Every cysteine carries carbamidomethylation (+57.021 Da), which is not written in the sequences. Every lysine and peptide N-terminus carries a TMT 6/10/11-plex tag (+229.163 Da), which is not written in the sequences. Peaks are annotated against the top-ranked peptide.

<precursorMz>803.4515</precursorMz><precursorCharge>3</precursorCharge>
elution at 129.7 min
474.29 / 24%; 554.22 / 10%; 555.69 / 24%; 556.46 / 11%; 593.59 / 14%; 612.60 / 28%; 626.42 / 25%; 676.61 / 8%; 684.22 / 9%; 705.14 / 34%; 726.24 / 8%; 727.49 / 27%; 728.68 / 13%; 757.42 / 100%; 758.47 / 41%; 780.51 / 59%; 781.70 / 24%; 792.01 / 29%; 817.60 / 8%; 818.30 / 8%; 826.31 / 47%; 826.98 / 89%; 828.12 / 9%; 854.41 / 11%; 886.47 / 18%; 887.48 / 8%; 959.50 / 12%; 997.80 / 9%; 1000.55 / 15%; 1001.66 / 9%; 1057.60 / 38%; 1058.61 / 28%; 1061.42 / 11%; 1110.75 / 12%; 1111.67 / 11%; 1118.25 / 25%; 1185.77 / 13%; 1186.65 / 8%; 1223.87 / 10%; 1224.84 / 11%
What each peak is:
mz,ion
757.42,y7+
780.51,b6-H2O+
826.31,b15++
758.47,y7+ 13C
1057.60,y10+
705.14,b13++
612.60,b11++
1058.61,y10+ 13C
727.49,b5+
626.42,b4+
781.70,b6-H2O+ 13C
474.29,y4+
886.47,y8+
1000.55,y9+
593.59,y11++
728.68,b5+ 13C
1110.75,b10+
1061.42,b20++
1111.67,b10+ 13C
1223.87,b11+
1001.66,y9+ 13C
676.61,b12++
887.48,y8+ 13C
817.60,b15-H2O++
Best hit: LLGITAPTGGLQGNEPSVDAIR
Posterior probability: 0.90
Mods: only the fixed ones
Monoisotopic mass: 2407.3274 Da
Mass error: +2.2 ppm
Explained intensity: 68%
Bonds covered: 10 of 21
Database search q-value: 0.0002
Protein: 18S rRNA biogenesis protein (PAPYR_6717, A0ABQ8UEM5)
Position in protein: 111-132
Order taken from the database: L1-I4, A6-G10, P16-V18, D19-A20, I21-R22

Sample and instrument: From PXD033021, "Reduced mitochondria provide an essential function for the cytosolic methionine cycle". The material is from Paratrimastix pyriformis. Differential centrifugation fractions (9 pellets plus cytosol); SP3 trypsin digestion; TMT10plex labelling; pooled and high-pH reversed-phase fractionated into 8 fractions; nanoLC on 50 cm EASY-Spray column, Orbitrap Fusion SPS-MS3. Enzyme used for proteolysis: trypsin. Acquisition details: instrument Orbitrap Fusion, fragmentation CID. Fragment m/z values are accurate only to about 0.5.